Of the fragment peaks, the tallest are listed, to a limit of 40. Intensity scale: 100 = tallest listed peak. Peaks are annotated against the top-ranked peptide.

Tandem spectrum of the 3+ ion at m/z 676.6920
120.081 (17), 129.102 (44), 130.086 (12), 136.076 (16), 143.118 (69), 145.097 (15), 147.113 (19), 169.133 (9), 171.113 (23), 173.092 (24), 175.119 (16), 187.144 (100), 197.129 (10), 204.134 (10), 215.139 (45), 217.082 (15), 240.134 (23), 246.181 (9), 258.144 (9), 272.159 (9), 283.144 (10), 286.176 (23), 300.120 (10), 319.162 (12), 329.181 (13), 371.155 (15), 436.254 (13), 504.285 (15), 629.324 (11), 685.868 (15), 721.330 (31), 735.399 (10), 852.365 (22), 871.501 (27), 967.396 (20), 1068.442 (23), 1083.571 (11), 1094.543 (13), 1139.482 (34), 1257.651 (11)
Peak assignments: 147.113 y1, 246.181 y2, 871.501 y8, 436.254 y8^2, 1083.571 y10, 1257.651 y12, 629.324 y12^2, 685.868 y13^2, 735.399 y14^2, 171.113 b2, 258.144 b3, 129.102 y1-H2O, 130.086 y1-NH3, 240.134 b3-H2O, 143.118 a2, 272.159 TAV internal, 300.120 SPD internal
Proposed peptide: AVSETAVISSPDPSRGEVVK
Estimated probability: 90%
Not ruled out: none found
Modified residues: none
Bonds covered: 9 of 19
Protein: Acyl-coenzyme A synthetase ACSM2, mitochondrial (Acsm2, Q8K0L3)
Protein positions: 488-507
Organism: Mus musculus
Termini: one end was not made by the enzyme
Stretches of unproven order: A1-V2, E4-A6, P11-D12, P13-V18

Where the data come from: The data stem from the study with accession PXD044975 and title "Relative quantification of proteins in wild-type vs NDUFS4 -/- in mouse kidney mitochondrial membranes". Organism of origin: Mus musculus. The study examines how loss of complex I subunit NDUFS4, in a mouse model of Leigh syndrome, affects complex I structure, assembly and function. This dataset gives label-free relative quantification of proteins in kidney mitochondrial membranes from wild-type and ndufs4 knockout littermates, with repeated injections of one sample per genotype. Recorded for this sample: material: kidney mitochondrial membranes; genotype: wild type; health: healthy; time: age 4-5 weeks. enzyme=trypsin. Instrument = Q Exactive HF; fragmentation = HCD.